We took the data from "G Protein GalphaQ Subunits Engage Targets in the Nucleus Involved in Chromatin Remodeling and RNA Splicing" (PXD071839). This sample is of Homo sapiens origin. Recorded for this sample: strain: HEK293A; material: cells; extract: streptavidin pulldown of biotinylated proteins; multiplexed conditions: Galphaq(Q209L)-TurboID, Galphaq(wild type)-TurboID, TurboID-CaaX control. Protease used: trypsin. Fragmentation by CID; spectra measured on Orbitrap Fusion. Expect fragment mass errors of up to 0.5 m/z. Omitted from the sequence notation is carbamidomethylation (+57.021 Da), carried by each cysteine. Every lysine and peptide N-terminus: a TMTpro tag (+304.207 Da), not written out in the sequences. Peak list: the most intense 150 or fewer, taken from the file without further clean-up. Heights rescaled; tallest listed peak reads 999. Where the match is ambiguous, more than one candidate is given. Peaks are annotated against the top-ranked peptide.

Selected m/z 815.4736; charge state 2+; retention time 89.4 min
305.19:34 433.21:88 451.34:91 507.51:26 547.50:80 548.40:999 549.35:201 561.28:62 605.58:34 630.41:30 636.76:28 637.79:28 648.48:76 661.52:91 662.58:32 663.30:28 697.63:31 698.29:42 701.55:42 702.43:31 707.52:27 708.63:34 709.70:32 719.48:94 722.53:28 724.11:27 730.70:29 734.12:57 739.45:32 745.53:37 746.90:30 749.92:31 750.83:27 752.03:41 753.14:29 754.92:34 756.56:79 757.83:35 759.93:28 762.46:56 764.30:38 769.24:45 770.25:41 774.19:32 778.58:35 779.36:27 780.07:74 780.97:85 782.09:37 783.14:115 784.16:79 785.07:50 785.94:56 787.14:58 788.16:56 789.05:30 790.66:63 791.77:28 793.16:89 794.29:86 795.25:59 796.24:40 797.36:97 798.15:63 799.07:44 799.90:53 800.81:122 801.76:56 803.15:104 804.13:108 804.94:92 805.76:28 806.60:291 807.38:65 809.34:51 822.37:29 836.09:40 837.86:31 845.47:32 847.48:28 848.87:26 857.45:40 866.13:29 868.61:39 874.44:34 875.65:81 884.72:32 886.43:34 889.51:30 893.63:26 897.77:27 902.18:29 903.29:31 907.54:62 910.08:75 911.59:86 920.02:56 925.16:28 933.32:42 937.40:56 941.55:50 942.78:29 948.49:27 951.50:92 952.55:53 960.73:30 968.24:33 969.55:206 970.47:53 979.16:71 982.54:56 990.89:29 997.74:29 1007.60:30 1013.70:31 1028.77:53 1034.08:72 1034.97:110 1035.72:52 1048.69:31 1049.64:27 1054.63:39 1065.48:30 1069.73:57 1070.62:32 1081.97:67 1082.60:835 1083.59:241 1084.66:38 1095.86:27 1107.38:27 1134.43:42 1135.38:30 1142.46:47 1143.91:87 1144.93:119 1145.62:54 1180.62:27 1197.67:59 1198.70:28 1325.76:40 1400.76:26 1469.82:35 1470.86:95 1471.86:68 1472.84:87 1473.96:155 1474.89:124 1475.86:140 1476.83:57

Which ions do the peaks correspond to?
451.34 -> y1 +K | 548.40 -> y2 +P | 661.52 -> y3 +I | 911.59 -> y5 +SY | 982.54 -> y6 +A | 1069.73 -> y7 +S | 1197.67 -> y8 +Q | 433.21 -> b1 +Q | 561.28 -> b2 +Q | 648.48 -> b3 +S | 719.48 -> b4 +A | 969.55 -> b6 +SY | 1082.60 -> b7 +I | 893.63 -> y5-H2O | 630.41 -> b3-H2O | 951.50 -> b6-H2O | 549.35 -> y2 iso1 | 662.58 -> y3 iso1 | 970.47 -> b6 iso1 | 1070.62 -> y7 iso1 | 1083.59 -> b7 iso1 | 1198.70 -> y8 iso1

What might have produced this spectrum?
QQSASYIPK
Confidence in the match: confident, 99%

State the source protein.
Serine/threonine-protein kinase LATS1 (LATS1, O95835), residues 1021 to 1029.

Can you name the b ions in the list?
b1, b2, b3, b4, b6 and b7.

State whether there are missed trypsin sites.
Missed cleavages: none.

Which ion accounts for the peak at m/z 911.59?
You are looking at y5 at m/z 911.59, which corresponds to the last 5 residues (SYIPK), charge 1+.